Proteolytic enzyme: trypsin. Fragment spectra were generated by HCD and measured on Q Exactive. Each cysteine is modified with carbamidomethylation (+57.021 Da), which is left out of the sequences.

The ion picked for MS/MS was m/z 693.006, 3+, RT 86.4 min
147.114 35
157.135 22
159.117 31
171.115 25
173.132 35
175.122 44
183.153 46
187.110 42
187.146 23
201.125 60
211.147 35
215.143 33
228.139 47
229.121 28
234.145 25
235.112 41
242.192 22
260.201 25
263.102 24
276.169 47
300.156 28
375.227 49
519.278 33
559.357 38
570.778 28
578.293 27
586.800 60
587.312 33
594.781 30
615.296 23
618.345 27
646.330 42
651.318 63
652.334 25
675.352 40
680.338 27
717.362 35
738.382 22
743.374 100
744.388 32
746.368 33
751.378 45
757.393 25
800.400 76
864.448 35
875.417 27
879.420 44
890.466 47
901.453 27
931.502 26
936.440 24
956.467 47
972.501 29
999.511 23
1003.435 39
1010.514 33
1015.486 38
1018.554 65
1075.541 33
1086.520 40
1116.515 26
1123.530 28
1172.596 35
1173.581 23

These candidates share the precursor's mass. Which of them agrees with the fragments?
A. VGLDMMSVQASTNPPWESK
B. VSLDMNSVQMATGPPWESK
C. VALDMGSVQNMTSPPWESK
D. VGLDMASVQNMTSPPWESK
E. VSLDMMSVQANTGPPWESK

E, VSLDMMSVQANTGPPWESK. Matches among the b and y ions: 5 for A, 7 for B, 7 for C, 6 for D and 9 for E.

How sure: confident
Assignments: 147.114: y(1) | 159.117: a(2) | 187.110: b(2) | 234.145: y(2) | 646.330: y(5) | 743.374: y(6) | 800.400: y(7) | 901.453: y(8) | 1015.486: y(9) | 1086.520: y(10)